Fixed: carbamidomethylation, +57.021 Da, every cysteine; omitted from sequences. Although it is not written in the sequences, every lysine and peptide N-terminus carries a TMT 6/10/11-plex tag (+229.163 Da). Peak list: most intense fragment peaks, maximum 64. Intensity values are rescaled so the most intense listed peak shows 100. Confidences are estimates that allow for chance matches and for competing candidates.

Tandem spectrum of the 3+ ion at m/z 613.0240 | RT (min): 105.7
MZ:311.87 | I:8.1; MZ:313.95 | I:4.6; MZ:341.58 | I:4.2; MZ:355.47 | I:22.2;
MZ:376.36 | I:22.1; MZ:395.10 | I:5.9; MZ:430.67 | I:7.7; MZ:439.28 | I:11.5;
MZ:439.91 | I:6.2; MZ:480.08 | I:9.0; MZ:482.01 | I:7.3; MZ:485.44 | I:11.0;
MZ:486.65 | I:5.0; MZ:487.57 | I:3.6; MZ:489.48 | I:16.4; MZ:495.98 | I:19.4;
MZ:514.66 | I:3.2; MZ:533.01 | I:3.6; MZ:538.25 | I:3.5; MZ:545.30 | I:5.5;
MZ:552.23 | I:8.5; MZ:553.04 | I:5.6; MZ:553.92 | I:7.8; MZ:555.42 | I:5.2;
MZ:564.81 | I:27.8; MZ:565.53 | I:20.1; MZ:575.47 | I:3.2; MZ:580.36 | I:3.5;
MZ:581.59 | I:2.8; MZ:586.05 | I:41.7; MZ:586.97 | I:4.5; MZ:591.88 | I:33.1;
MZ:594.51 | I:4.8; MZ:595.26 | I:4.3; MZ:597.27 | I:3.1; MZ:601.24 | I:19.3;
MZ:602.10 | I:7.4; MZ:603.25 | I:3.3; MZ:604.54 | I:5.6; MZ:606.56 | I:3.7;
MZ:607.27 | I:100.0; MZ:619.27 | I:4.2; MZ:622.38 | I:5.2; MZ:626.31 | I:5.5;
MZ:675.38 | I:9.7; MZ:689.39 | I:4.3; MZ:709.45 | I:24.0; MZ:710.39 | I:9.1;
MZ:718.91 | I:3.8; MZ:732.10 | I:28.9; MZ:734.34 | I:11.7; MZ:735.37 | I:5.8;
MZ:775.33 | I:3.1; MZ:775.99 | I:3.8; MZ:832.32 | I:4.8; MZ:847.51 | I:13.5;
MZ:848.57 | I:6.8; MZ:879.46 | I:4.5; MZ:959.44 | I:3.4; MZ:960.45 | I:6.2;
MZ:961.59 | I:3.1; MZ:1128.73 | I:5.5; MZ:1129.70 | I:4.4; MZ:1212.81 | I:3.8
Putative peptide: IAAHSPAILDM[Oxidation]ALLR
Estimated confidence: high
Theoretical neutral mass: 1836.0494 Da
Precursor mass error: +0.4 ppm
Share of listed intensity explained: 49%
Bonds covered: 8 of 14
Organism: Paratrimastix pyriformis
Neutral mass: 1836.050 Da
Matched peaks: y5 at 619.27; y6 at 734.34; y7 at 847.51; y8 at 960.45; y10 at 1128.73; y10(2+) at 564.81; b3 at 485.44; b4 at 622.38; b4(2+) at 311.87; b5 at 709.45; b5(2+) at 355.47; b7(2+) at 439.28; b8(2+) at 495.98; b9(2+) at 552.23; b12(2+) at 718.91; y5-H2O or b10-H2O(2+) at 601.24; precursor-H2O(3+) at 607.27; b5+i at 710.39; y6+i at 735.37; y7+i at 848.57; y8+i at 961.59; y10+i at 1129.70

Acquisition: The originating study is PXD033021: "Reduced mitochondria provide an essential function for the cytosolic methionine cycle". Sampled organism(s): Paratrimastix pyriformis. The sample: material: cells; tmt channels: differential centrifugation subcellular fractions (LOPIT). Digestion protease: trypsin. The measurements used Orbitrap Fusion as the mass spectrometer and CID for fragmentation. Fragment tolerance: 0.5 m/z.